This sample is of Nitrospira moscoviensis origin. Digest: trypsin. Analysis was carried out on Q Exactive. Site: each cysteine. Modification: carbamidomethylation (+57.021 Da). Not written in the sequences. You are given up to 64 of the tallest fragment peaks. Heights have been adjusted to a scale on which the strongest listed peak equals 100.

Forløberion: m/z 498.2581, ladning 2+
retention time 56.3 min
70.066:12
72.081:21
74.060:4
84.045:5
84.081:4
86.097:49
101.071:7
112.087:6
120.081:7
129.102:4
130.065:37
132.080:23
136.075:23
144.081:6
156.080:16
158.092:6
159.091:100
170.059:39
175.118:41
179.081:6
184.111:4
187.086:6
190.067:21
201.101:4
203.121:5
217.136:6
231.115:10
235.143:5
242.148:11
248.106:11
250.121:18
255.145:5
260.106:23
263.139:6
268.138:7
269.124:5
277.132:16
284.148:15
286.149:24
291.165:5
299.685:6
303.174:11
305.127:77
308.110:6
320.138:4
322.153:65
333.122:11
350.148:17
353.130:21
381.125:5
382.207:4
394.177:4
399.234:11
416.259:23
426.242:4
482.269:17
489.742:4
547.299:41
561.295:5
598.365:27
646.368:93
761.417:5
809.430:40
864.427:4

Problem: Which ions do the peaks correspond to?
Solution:
ion	m/z
immonium V	72.08
immonium Q-NH3	84.05
immonium L/I	86.10
immonium Q	101.07
immonium R-NH3	112.09
immonium Y	136.08
y1-NH3	158.09
immonium W	159.09
y1	175.12
internal VM-CO	203.12
internal VM	231.12
internal YV-CO	235.14
internal IQ	242.15
internal YV	263.14
y2-NH3	286.15
y2	303.17
a2	322.15
b2	350.15
internal YVM	394.18
y3-NH3	399.23
y3	416.26
prec-NH3++	489.74
y4	547.30
y5	646.37
y6	809.43

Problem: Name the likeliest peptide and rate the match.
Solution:
1. WYVMIQR - near certain, 99%

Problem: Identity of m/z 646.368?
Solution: It is y5 at m/z 646.368: the last 5 residues (VMIQR), charge 1+.

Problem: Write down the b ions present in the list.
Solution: b2.

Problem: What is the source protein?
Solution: Putative Nitrite oxidoreductase, cytochrome c containing membrane subunit (NITMOv2_3640, A0A0K2GHE3), residues 496 to 502.